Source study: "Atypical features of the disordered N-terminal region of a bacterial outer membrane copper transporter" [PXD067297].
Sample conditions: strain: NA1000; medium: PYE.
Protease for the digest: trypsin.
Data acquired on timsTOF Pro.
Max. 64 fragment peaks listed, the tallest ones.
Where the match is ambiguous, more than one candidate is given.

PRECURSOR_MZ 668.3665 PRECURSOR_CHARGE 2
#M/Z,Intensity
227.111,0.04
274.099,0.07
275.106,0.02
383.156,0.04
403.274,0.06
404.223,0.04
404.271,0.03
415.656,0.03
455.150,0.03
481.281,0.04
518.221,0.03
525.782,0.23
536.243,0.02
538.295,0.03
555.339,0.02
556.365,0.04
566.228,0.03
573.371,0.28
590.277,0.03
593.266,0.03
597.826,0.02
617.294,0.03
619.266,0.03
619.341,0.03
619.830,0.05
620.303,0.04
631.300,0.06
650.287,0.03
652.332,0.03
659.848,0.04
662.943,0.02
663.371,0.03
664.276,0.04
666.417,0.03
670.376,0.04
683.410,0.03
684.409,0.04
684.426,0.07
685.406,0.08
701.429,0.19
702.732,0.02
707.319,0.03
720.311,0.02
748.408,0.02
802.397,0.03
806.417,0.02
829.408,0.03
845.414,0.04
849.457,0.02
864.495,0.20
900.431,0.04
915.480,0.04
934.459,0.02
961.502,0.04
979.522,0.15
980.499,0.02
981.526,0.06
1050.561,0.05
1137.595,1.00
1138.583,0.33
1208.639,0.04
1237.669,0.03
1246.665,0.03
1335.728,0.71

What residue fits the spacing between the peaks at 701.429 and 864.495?
The spacing comes out at 163.066. That corresponds to tyrosine (Y), residue mass 163.063.

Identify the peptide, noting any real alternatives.
VVSADYQGLKAGK, 99%

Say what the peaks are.
403.274: y4 | 525.782: y10++ | 573.371: y6 | 617.294: b6-H2O | 659.848: parent-NH3++ | 684.409: y7-NH3 | 701.429: y7 | 864.495: y8 | 961.502: y9-H2O | 979.522: y9 | 1050.561: y10 | 1137.595: y11 | 1335.728: parent

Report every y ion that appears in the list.
y4, y6, y7, y8, y9, y10 and y11.

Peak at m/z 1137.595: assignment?
The peak at m/z 1137.595 is the ion y11, which here means the last 11 residues (SADYQGLKAGK), charge 1+.